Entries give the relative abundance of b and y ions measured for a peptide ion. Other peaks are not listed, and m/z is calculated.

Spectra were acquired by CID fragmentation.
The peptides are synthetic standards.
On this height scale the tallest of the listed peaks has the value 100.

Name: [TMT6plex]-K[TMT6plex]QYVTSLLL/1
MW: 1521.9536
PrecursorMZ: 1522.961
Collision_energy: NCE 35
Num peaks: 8
587.428 12 b1
715.487 14 b2
878.550 25 b3
977.618 37 b4
1078.666 23 b5
1165.698 30 b6
1278.782 68 b7
1391.866 100 b8

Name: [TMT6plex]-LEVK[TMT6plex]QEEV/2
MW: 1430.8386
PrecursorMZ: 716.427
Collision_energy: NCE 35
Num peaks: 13
343.254 9 b1
464.815 10 b4++
472.297 21 b2
528.845 18 b5++
571.365 10 b3
593.366 68 b6++
657.887 100 b7++
861.488 14 y5
928.623 3 b4
960.556 20 y6
1056.682 2 b5
1089.599 17 y7
1185.724 2 b6

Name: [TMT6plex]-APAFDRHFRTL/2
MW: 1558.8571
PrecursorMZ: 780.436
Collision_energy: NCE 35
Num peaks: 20
301.207 15 b1
389.251 2 y3
398.260 1 b2
415.243 4 y6++
469.297 2 b3
512.780 1 b7++
536.319 6 y4
586.314 3 b8++
616.366 5 b4
630.336 17 y10++
664.365 38 b9++
673.378 32 y5
714.889 88 b10++
731.393 100 b5
829.479 75 y6
887.494 9 b6
944.506 2 y7
1024.553 3 b7
1171.621 3 b8
1259.664 5 y10